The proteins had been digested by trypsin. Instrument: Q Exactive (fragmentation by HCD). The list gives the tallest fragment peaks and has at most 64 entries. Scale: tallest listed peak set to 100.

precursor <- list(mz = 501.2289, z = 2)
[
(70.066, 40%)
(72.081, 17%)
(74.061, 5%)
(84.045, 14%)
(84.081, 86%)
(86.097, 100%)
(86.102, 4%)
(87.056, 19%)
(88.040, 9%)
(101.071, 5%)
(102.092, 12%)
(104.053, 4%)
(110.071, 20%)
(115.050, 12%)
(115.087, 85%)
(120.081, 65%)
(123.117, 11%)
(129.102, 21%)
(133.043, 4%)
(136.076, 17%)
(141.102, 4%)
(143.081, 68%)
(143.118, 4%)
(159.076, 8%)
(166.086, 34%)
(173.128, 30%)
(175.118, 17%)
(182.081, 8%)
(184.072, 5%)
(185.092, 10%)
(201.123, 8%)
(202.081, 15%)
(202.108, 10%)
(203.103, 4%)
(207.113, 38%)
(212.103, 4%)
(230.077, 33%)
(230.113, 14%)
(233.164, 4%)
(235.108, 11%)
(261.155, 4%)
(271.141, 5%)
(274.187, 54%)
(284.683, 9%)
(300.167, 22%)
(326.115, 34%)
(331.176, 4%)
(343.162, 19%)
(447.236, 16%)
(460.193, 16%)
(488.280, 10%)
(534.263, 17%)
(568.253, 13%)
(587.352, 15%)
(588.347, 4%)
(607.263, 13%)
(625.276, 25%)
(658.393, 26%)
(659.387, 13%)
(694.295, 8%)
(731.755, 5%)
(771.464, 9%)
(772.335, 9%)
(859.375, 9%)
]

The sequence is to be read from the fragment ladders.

With m/z 501.2289 and charge 2+, the precursor has a neutral mass of 1000.443 Da.

y ladder, starting at 19.018 for water plus a proton, read from the C-terminus:
y1 166.086: +147.068 = F
y2 326.115: +160.029 = C(+57.02)
y ion 568.253: +242.138 = perhaps E + L/I, or K + N (order unknown)
y ion 625.276: +57.023 = G
y ion 859.375: +234.099 = perhaps A + Y, or F + S, or H + P (order unknown)
Between the last y ion and the whole peptide (MH+): 142.08 = tentatively A + A

b ladder as read from the N-terminus, with a proton (1.007) as the base:
b2 143.081: +142.074 = tentatively A + A
b3 230.113: +87.032 = S

Across the two ladders, b 230.113 to the complement of y 625.276: 147.07 = F

Together the steps give [142.074]SFG[242.138]C[+57.0215]F, with each open stretch written as its mass.

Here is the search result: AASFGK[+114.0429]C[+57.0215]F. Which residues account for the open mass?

- AA: calculated 142.074, observed 142.074
- K[+114.0429]: calculated 242.138, observed 242.138
The peptide's calculated mass is 1000.444 Da.

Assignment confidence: firm, 99%
Marked peaks:
115.087 a2
120.081 imm F
133.043 imm C(cam)
143.081 b2
166.086 y1
212.103 b3-H2O
230.113 b3
326.115 y2
447.236 int(FGK[+114.0429])
460.193 int(GK[+114.0429]C[+57.0215])
534.263 int(SFGK[+114.0429])
568.253 y3
607.263 y4-H2O
625.276 y4
859.375 y6